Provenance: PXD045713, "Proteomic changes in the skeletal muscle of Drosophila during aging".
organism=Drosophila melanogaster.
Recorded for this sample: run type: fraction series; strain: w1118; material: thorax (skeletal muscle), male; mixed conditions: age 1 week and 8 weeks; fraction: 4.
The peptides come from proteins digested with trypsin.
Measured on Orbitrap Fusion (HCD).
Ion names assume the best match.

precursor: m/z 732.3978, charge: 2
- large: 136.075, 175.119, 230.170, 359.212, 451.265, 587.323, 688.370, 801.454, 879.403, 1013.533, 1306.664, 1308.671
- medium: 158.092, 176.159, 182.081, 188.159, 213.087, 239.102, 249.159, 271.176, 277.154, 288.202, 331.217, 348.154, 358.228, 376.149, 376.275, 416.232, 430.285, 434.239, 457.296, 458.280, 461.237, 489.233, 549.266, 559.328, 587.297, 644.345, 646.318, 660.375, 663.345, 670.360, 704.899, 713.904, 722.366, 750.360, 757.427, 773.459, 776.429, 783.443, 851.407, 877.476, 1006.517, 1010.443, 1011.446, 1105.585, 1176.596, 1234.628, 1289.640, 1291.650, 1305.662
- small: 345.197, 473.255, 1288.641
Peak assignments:
175.12: y(1) +R
288.20: y(2) +I
451.27: y(3) +Y
663.35: y(5) +PD
776.43: y(6) +L
877.48: y(7) +T
1006.52: y(8) +E
1105.59: y(9) +V
359.21: b(1) +[TMT6plex]-E
458.28: b(2) +V
587.32: b(3) +E
688.37: b(4) +T
801.45: b(5) +L
1013.53: b(7) +PD
1176.60: b(8) +Y
158.09: y(1)-NH3
271.18: y(2)-NH3
434.24: y(3)-NH3
549.27: y(4)-NH3
646.32: y(5)-NH3
670.36: b(4)-H2O
783.44: b(5)-H2O
331.22: a(1)
430.29: a(2)
559.33: a(3)
660.38: a(4)
773.46: a(5)
213.09: PD internal
249.16: YI-CO internal
277.15: YI internal
376.15: PDY internal
489.23: LPDY internal
136.08: imm. Y
230.17: cleaved tag
Ranking: {"[TMT6plex]-EVETLPDYIR": "99%"}
Mass error: -4.1 ppm
Matched intensity: 70%
Protein: Flapper, isoform A (flap, Q9W294)
Location: 352-361
Species: Drosophila melanogaster
Neutral mass: 1462.781 Da
Stretches of unproven order: P6-D7